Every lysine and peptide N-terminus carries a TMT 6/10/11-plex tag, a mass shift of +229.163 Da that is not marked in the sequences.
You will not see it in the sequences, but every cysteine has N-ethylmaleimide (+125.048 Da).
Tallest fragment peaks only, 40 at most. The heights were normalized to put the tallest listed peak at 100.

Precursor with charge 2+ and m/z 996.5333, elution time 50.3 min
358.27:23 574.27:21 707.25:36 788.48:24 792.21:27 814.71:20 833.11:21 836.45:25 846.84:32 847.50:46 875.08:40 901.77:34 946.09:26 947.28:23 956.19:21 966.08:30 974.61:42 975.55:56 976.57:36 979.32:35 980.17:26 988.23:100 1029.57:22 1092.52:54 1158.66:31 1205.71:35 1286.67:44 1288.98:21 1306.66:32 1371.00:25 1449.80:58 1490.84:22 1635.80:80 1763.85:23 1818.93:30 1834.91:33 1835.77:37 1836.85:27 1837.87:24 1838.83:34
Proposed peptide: QWYQQQLTLAQEAR - 90%
Backbone bonds with an ion: 6 of 13; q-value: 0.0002; Protein: Golgin subfamily A member 3 (Golga3, P55937); Location: 572-585; Precursor neutral mass: 1991.052 Da; Residues the ladder does not order: W2-Y3, T8-L9, A10-R14
Interpreted peaks: 707.25 is b3, 901.77 is y8, 788.48 is y7, 358.27 is b1, 1029.57 is y9, 574.27 is y5

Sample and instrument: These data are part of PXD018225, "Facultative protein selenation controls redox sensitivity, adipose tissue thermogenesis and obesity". Sample: Mus musculus. The protease used was trypsin. The measurements used LTQ Orbitrap Velos as the mass spectrometer and CID for fragmentation. Fragment m/z values are accurate only to about 0.5.